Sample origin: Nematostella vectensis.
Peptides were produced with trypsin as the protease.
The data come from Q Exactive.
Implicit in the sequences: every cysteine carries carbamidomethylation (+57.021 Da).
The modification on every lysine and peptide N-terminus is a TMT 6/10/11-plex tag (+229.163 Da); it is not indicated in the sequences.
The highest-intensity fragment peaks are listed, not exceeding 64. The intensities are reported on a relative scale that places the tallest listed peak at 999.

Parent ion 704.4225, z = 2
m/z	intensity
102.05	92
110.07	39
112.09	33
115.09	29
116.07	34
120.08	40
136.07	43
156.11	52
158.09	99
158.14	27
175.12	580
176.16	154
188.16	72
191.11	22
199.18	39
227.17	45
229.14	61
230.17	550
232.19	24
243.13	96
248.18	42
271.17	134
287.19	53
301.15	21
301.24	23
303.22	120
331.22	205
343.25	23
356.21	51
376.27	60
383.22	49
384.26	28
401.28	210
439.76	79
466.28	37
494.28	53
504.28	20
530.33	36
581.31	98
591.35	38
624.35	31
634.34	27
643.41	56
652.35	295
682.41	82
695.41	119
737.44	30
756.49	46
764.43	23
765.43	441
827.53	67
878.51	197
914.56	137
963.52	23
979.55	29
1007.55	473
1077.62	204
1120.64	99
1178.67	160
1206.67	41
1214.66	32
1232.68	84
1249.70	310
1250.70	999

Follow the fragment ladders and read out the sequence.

Neutral precursor mass: 1406.830 Da, from m/z 704.4225 at charge 2+.

With water plus a proton (19.018) as the starting point, the y ladder from the C-terminus reads:
y1 175.12: +156.10 = R
y3 401.28: +226.16 = perhaps L/I + L/I
y4 530.33: +129.05 = E
y5 643.41: +113.08 = L/I
y6 756.49: +113.08 = L/I
y7 827.53: +71.04 = A
y8 914.56: +87.03 = S
y9 1077.62: +163.06 = Y
The whole peptide (MH+) lies 330.22 above the last y ion, matching T with the terminal +229.16

b ladder as read from the N-terminus, with a proton (1.007) as the base:
b1 331.22: +330.21 = T with the terminal +229.16
b2 494.28: +163.06 = Y
b3 581.31: +87.03 = S
b4 652.35: +71.04 = A
b5 765.43: +113.08 = L/I
b6 878.51: +113.08 = L/I
b7 1007.55: +129.04 = E
b8 1120.64: +113.09 = L/I
Delta mass, final b ion to full peptide (MH+ minus water): 269.19 = a gap, perhaps L/I + R

From b 1120.64, y 175.12 and the neutral mass: 113.08 = L/I

Match = TYSAILEILR, mass (calc.) = 1406.834 Da. Note that the steps do not separate L from I.

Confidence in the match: 0.99
Ion assignments: 102.05 imm E | 112.09 imm R-NH3 | 136.07 imm Y | 158.09 y1-NH3 | 175.12 y1 | 199.18 int(IL-CO) | 227.17 int(IL) | 230.17 whole tag | 243.13 int(LE) | 271.17 y2-NH3 | 303.22 a1 | 331.22 b1 | 356.21 int(ILE) | 384.26 y3-NH3 | 401.28 y3 | 466.28 a2 | 494.28 b2 | 530.33 y4 | 581.31 b3 | 624.35 a4 | 634.34 b4-H2O | 643.41 y5 | 652.35 b4 | 695.41 precursor-H2O++ | 737.44 a5 | 756.49 y6 | 765.43 b5 | 827.53 y7 | 878.51 b6 | 914.56 y8 | 979.55 a7 | 1007.55 b7 | 1077.62 y9 | 1120.64 b8